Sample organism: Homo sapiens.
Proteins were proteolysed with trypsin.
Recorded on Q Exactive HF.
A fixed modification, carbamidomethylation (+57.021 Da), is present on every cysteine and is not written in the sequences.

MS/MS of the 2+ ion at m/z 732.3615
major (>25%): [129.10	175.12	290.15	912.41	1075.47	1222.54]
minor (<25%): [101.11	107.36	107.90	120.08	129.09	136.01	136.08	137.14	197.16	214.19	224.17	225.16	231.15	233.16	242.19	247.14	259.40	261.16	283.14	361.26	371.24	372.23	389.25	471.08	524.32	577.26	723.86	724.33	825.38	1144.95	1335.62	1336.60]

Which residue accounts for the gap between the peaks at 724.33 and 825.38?
Subtraction gives 101.05, which matches the residue mass of threonine (T) (101.05).

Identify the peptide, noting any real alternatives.
1. KLFYSTFATDDR (confidence 99%)

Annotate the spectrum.
175.12 [y1 +R], 290.15 [y2 +D], 577.26 [y5 +ATD], 724.33 [y6 +F], 825.38 [y7 +T], 912.41 [y8 +S], 1075.47 [y9 +Y], 1222.54 [y10 +F], 1335.62 [y11 +L], 242.19 [b2 +KL], 389.25 [b3 +F], 224.17 [b2-H2O], 225.16 [b2-NH3], 371.24 [b3-H2O], 372.23 [b3-NH3], 101.11 [a1], 214.19 [a2], 361.26 [a3], 233.16 [int. LF-CO], 261.16 [int. LF], 120.08 [imm. F], 136.08 [imm. Y]

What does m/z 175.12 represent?
m/z 175.12 = y1; the last residue (R), charge 1+.

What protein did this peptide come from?
Enoyl-CoA hydratase, mitochondrial (ECHS1, P30084), residues 261 to 272.

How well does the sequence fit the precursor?
Computed m/z 732.3619, giving -0.5 ppm error.